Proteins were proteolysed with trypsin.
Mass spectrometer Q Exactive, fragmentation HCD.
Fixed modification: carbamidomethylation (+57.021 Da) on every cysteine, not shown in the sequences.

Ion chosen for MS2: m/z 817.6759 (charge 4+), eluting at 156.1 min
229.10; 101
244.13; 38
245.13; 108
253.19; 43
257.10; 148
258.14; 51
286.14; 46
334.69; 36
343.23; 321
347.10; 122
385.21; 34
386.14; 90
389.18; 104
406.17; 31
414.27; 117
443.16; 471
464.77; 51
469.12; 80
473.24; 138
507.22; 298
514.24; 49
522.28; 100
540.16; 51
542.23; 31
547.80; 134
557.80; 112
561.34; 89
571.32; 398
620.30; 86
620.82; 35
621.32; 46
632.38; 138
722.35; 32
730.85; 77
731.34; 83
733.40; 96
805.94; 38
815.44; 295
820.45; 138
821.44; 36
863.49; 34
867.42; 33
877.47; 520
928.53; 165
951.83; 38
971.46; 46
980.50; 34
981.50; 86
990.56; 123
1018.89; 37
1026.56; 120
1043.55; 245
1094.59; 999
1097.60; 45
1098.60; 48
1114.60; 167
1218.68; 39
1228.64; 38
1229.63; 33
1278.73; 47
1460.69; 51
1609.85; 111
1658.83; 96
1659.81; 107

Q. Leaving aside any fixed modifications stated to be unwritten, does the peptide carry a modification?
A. Negative.

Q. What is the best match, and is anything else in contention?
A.
#1 RIETAPFLDACGEVVPFFDLLGSTAFAPVK - 99%

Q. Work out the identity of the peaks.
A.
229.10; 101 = ?
244.13; 38 = ?
245.13; 108 = int PF
253.19; 43 = ?
257.10; 148 = ?
258.14; 51 = int LGS
286.14; 46 = int GEV
334.69; 36 = b6++
343.23; 321 = y3
347.10; 122 = int DAC
385.21; 34 = int GEVV
386.14; 90 = ?
389.18; 104 = ?
406.17; 31 = ?
414.27; 117 = y4
443.16; 471 = ?
464.77; 51 = b8++
469.12; 80 = ?
473.24; 138 = int PFLD
507.22; 298 = int PFFD
514.24; 49 = ?
522.28; 100 = b9++
540.16; 51 = ?
542.23; 31 = ?
547.80; 134 = ?
557.80; 112 = b10++
561.34; 89 = y5
571.32; 398 = b5
620.30; 86 = ?
620.82; 35 = ?
621.32; 46 = ?
632.38; 138 = y6
722.35; 32 = ?
730.85; 77 = b13++
731.34; 83 = ?
733.40; 96 = ?
805.94; 38 = ?
815.44; 295 = b7
820.45; 138 = y8
821.44; 36 = ?
863.49; 34 = ?
867.42; 33 = ?
877.47; 520 = y9
928.53; 165 = b8
951.83; 38 = ?
971.46; 46 = ?
980.50; 34 = ?
981.50; 86 = ?
990.56; 123 = y10
1018.89; 37 = ?
1026.56; 120 = ?
1043.55; 245 = b9
1094.59; 999 = ?
1097.60; 45 = ?
1098.60; 48 = ?
1114.60; 167 = b10
1218.68; 39 = y12
1228.64; 38 = ?
1229.63; 33 = ?
1278.73; 47 = ?
1460.69; 51 = b13
1609.85; 111 = y15
1658.83; 96 = b15
1659.81; 107 = ?

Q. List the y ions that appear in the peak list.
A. y3, y4, y5, y6, y8, y9, y10, y12 and y15.

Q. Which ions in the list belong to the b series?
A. b5, b6, b7, b8, b9, b10, b13 and b15.